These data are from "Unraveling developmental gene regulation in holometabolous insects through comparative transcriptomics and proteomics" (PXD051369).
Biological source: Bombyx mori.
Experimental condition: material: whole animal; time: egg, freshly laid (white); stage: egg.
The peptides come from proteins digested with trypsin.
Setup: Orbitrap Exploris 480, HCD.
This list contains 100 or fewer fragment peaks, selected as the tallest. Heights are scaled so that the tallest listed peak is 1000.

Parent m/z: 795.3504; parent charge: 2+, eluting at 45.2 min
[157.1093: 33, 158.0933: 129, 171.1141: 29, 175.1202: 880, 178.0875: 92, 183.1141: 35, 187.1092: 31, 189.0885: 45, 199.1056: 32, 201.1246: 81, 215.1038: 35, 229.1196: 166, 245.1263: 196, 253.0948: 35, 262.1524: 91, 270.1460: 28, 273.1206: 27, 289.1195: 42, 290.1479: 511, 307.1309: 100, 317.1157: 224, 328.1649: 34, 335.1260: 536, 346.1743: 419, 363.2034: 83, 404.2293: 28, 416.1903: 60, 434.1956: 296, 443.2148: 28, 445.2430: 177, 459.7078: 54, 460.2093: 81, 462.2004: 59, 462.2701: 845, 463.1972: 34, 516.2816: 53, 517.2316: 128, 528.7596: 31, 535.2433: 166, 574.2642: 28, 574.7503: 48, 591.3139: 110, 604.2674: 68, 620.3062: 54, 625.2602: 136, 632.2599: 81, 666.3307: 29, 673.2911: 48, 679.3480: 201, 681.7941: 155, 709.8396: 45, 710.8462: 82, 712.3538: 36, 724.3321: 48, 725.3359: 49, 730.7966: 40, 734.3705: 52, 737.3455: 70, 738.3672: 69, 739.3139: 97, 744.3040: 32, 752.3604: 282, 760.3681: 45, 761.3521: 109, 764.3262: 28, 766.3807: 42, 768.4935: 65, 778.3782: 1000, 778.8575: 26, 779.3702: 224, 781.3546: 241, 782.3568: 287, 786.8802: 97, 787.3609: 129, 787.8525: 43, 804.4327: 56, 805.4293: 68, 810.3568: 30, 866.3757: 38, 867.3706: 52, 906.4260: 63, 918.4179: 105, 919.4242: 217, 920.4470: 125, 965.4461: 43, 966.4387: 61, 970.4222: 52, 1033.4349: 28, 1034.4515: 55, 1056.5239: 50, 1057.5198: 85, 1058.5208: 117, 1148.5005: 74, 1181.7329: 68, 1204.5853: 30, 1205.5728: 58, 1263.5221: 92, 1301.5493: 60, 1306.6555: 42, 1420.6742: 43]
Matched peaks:
* 157.1093 = y1-18
* 158.0933 = y1-17
* 175.1202 = y1
* 201.1246 = a2
* 229.1196 = b2
* 273.1206 = y2-17
* 290.1479 = y2
* 443.2148 = b4
* 459.7078 = y8^2
* 462.2004 = y4
* 517.2316 = y9^2
* 625.2602 = y5
* 724.3321 = y6
* 764.3262 = y7-17
* 781.3546 = y7
* 866.3757 = b8
* 918.4179 = y8
* 965.4461 = b9
* 1033.4349 = y9
ID: IDVDNDHGVYGDDR (confidence 99%)
Formula: C65H96N20O27
Intensity explained: 23%
Bond coverage: 10 of 13
Organism: Bombyx mori
Measured neutral mass: 1588.686 Da